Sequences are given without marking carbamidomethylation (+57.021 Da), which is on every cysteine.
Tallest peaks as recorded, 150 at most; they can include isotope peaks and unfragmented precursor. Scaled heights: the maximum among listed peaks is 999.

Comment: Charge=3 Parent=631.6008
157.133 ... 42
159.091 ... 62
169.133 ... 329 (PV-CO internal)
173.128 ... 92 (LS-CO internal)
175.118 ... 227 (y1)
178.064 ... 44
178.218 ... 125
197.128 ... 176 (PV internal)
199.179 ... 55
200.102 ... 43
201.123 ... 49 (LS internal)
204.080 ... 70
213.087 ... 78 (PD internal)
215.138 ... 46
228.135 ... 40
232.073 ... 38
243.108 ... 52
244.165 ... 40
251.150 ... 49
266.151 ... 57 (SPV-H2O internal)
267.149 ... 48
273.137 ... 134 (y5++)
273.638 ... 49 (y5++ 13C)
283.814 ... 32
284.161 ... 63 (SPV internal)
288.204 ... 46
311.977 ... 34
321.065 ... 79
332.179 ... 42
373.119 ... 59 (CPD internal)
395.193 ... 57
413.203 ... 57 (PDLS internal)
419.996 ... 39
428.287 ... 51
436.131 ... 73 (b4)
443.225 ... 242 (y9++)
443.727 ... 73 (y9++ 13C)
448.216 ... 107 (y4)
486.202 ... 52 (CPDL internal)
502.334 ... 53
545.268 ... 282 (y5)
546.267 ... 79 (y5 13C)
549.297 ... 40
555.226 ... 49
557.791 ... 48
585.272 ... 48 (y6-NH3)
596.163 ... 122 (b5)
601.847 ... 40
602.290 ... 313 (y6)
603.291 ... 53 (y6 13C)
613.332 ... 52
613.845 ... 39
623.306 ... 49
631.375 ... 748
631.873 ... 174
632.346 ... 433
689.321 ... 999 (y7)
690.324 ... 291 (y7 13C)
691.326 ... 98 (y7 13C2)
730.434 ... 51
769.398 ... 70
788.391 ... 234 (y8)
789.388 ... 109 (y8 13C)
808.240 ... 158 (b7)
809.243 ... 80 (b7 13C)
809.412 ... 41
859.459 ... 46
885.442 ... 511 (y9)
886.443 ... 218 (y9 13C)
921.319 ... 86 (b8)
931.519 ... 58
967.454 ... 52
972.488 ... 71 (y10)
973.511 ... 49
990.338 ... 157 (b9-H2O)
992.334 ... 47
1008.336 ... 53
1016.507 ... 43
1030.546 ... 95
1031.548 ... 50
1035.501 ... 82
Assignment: SGMCCPDLSPVSGPGTDR - high
Theoretical neutral mass: 1891.7863 Da | Cleavages seen: 11 of 17 | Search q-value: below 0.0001 | Protein match: 5,6-dihydroxyindole-2-carboxylic acid oxidase (TYRP1, P17643) | Measured neutral mass: 1891.781 Da

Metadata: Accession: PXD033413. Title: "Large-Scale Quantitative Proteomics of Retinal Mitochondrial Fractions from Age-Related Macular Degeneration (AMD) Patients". Sample source (organism): Homo sapiens. Sample conditions: material: retinal pigment epithelium, organelle-enriched fraction; clinical group: no AMD (Minnesota Grading System stage 1). The proteins underwent trypsin digestion. Note that the instrument was Orbitrap Fusion Lumos.